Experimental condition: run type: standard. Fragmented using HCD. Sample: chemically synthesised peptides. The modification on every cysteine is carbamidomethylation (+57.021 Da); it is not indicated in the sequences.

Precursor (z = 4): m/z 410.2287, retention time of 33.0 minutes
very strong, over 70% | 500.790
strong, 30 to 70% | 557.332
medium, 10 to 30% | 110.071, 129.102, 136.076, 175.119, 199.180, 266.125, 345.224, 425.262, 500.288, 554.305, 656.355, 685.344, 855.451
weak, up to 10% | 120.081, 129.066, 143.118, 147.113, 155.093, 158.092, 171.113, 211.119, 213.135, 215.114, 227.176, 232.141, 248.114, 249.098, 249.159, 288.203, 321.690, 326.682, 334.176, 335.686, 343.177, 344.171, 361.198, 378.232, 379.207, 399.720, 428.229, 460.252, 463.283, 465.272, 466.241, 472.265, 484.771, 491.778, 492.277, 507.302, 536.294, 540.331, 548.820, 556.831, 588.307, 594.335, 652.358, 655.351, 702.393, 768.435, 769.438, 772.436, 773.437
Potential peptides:
#1 HQIKYLGLMEHLR: 0.99
Formula: C74H120N22O18S | Precursor error: -0.9 ppm | Intensity explained: 36% | Bond coverage: 11 of 12
Matched peaks: 110.071: immonium H, 136.076: immonium Y, 158.092: y1-NH3, 175.119: y1, 213.135: y3++, 248.114: b2-H2O, 249.098: b2-NH3, 266.125: b2, 288.203: y2, 326.682: b5-H2O++, 334.176: YLG internal, 335.686: b5++, 343.177: y5++, 361.198: b3-H2O, 379.207: b3, 399.720: y6++, 425.262: y3, 428.229: y7++, 484.771: y8++, 507.302: b4, 536.294: y4-H2O, 554.305: y4, 652.358: b5-H2O, 685.344: y5, 855.451: y7